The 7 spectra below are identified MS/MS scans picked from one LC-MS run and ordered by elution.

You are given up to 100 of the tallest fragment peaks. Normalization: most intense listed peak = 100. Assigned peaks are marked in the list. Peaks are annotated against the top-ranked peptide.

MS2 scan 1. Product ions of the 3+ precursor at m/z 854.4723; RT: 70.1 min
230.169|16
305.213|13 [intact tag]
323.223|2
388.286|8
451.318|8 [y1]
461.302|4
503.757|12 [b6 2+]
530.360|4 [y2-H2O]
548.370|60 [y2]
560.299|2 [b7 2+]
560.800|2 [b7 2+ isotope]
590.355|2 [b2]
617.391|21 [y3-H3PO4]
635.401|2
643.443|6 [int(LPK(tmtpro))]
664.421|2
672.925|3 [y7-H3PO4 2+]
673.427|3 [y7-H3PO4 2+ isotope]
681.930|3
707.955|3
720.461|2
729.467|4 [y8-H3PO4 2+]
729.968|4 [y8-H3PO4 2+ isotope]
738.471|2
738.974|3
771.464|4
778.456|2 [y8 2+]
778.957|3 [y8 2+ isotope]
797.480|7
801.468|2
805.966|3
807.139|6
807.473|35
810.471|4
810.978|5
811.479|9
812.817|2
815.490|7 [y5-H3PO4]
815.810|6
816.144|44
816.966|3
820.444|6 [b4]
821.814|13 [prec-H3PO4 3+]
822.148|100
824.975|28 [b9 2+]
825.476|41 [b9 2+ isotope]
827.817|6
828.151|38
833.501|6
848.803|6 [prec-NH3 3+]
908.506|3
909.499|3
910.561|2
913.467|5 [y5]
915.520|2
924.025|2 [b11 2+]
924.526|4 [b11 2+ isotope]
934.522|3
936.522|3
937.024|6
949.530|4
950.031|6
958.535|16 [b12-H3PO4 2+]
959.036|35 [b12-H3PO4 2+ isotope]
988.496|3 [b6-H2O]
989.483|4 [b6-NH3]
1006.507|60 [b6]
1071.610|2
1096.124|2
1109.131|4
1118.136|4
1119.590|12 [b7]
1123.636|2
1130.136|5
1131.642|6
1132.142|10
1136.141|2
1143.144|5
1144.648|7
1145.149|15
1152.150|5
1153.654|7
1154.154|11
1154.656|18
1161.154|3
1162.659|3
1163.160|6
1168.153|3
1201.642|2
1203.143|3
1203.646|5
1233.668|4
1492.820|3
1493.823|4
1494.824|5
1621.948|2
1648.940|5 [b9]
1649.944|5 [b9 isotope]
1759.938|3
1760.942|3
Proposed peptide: (tmtpro)-ERTEADLPK(tmtpro)PTS(ph)PK(tmtpro)
Confidence: 0.98
Precursor mass error: -5.2 ppm
Bond coverage: 8 of 13

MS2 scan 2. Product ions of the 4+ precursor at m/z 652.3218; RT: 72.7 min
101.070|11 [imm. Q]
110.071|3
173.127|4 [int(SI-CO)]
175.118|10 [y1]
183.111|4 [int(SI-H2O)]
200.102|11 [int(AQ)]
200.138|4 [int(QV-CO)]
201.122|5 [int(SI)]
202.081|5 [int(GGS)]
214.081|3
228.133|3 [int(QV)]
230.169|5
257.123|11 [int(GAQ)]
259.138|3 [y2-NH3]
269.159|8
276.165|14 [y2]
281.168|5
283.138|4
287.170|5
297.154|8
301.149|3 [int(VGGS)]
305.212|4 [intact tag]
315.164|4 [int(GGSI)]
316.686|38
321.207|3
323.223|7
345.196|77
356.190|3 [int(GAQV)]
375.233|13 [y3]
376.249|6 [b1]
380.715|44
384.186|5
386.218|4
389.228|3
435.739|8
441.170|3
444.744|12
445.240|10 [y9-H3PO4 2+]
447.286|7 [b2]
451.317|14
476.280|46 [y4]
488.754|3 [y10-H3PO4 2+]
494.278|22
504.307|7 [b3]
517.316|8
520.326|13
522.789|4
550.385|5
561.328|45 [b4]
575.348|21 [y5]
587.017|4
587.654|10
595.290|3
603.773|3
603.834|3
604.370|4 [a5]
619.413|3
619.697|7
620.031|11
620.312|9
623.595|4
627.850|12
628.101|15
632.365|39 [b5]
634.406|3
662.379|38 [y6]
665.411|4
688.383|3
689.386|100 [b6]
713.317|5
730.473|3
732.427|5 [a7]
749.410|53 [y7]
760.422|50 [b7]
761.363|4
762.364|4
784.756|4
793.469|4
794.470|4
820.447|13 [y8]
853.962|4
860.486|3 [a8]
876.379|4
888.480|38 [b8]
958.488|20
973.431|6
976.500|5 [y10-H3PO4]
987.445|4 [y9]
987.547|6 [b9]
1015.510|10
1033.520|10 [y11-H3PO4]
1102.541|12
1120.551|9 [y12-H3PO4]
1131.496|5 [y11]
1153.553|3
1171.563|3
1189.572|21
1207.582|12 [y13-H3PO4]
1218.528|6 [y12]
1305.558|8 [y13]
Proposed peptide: (tmtpro)-AAGGAGAQVGGSISSGSS(ph)ASSVTVTR
Confidence: 0.98
Precursor mass error: -3.4 ppm
Bond coverage: 21 of 25

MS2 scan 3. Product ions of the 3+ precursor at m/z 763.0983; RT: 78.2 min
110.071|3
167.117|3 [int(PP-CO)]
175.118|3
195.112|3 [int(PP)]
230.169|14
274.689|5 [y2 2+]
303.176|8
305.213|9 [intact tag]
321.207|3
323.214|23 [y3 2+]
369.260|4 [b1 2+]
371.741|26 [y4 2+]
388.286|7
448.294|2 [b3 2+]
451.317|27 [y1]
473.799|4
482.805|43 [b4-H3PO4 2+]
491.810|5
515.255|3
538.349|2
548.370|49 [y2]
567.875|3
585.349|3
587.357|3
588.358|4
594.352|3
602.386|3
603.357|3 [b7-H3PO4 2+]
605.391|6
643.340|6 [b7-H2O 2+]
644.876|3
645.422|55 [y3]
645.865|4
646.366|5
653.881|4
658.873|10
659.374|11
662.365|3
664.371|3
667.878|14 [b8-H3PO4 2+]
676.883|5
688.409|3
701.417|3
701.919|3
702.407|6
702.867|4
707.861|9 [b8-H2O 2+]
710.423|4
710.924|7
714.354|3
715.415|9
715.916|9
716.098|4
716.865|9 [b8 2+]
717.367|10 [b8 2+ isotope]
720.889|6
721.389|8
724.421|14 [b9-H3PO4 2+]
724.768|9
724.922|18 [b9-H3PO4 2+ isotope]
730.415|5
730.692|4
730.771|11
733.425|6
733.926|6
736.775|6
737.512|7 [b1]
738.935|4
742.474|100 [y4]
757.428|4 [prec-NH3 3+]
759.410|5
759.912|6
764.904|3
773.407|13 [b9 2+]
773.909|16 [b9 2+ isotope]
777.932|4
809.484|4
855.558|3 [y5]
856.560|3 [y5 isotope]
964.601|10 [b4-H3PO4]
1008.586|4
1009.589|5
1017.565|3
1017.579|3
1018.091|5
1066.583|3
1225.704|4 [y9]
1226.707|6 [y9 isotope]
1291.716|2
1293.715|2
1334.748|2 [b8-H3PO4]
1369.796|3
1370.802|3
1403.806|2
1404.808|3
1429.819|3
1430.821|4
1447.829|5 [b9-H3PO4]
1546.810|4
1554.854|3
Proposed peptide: (tmtpro)-K(tmtpro)GTS(ph)PGSELPPPK(tmtpro)
Confidence: 0.98
Precursor mass error: -3.3 ppm
Bond coverage: 8 of 12

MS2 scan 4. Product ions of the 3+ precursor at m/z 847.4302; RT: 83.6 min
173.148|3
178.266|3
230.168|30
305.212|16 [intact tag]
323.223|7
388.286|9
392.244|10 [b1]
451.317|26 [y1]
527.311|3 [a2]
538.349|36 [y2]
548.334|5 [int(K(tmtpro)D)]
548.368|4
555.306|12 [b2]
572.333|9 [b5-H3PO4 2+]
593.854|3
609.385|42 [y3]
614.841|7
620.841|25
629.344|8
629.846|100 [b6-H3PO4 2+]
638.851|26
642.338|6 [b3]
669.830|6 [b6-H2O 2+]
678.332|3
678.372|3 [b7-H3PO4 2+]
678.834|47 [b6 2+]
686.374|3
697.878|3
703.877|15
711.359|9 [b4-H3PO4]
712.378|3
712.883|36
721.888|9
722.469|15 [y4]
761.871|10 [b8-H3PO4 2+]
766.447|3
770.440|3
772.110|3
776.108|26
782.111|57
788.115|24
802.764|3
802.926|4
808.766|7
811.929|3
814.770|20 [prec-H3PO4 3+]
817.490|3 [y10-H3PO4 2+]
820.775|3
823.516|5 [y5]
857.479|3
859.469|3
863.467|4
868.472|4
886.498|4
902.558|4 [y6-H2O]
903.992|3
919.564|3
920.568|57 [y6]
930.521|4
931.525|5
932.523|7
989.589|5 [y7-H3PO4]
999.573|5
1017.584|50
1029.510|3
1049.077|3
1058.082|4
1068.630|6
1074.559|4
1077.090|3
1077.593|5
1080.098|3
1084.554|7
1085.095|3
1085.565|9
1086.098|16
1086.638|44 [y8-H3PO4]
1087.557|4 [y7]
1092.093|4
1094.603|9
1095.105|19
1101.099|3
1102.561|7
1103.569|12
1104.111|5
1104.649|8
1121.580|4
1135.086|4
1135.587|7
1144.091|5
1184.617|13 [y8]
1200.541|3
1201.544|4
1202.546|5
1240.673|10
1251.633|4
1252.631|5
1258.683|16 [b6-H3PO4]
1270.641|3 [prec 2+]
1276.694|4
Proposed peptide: (tmtpro)-SYSS(ph)K(tmtpro)DPS(ph)PTLASK(tmtpro)
Confidence: 0.95
Precursor mass error: -4.2 ppm
Bond coverage: 11 of 13

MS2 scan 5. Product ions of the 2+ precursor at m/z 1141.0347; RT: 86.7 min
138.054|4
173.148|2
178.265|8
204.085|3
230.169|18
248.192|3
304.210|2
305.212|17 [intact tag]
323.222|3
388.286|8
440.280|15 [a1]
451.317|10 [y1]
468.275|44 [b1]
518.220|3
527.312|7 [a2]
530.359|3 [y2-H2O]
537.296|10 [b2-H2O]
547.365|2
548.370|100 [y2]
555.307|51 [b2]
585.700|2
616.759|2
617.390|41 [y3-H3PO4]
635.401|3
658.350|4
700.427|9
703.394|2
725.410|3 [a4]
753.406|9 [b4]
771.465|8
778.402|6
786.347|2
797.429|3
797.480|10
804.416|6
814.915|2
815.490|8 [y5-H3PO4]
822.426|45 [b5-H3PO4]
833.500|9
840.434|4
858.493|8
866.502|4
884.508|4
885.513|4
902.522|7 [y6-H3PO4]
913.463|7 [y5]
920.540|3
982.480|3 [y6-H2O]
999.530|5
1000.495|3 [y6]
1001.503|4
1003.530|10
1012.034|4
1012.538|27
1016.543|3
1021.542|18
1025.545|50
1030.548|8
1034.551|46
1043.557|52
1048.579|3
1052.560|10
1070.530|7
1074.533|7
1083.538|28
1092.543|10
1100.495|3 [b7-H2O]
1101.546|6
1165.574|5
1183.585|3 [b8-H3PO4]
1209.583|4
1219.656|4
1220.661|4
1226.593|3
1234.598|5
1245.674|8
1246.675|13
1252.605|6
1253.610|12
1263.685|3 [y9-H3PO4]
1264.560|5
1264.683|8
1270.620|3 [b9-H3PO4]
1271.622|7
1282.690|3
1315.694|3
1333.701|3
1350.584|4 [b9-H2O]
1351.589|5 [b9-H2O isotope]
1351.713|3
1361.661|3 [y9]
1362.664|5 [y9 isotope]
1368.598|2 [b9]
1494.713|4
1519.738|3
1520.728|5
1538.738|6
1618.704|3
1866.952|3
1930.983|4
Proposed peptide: (tmtpro)-YSPTS(ph)PTYSPTS(ph)PK(tmtpro)
Confidence: 0.90
Next best: (tmtpro)-YSPTS(ph)PTYSPT(ph)SPK(tmtpro) - 0.10
Same sequence; the site is what is uncertain.
Precursor mass error: -2.8 ppm
Bond coverage: 8 of 13

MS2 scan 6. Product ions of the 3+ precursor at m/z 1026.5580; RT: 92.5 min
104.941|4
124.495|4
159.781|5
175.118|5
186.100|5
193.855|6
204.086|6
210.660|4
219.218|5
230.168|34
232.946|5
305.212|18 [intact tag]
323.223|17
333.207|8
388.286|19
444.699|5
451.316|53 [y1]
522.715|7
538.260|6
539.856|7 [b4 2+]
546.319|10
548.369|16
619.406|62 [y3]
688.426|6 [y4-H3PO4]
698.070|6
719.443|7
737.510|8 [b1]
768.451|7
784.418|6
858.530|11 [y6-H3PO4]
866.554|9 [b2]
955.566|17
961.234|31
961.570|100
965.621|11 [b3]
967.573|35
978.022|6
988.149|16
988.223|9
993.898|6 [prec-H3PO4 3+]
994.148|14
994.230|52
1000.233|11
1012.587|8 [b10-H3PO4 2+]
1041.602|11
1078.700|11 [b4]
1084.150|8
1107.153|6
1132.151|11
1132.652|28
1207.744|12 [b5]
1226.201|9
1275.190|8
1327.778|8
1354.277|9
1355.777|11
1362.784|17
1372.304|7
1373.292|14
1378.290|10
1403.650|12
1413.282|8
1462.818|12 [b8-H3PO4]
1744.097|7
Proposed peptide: (tmtpro)-K(tmtpro)EVIEAS(ph)DK(tmtpro)EGLS(ph)PAK(tmtpro)
Confidence: 0.95
Precursor mass error: -2.7 ppm
Bond coverage: 7 of 15

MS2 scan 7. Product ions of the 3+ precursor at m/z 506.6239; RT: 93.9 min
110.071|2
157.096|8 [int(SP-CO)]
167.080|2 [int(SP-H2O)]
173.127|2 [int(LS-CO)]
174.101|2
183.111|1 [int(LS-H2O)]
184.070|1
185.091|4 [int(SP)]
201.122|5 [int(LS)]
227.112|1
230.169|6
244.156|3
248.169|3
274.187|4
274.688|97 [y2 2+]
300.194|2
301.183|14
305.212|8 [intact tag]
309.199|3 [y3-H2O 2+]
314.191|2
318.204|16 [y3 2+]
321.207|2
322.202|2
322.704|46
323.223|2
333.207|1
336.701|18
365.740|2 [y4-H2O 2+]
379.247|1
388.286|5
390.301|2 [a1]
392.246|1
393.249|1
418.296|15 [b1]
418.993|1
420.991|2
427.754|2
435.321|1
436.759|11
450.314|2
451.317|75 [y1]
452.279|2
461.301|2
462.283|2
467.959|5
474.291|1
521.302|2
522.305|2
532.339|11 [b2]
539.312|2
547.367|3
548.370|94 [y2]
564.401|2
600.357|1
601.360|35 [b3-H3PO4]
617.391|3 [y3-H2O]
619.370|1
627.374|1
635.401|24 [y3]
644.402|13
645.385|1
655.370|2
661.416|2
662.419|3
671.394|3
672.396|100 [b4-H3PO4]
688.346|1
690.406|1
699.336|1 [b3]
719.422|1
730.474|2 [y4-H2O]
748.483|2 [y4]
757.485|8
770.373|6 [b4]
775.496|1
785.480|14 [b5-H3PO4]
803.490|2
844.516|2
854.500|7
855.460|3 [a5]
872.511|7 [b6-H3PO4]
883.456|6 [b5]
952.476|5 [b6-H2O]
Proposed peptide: (tmtpro)-LNS(ph)ALSPK(tmtpro)
Confidence: 0.99
Precursor mass error: -0.8 ppm
Bond coverage: 7 of 7

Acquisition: Recorded for this sample: fraction: 6. Protease: trypsin. Ions fragmented via HCD.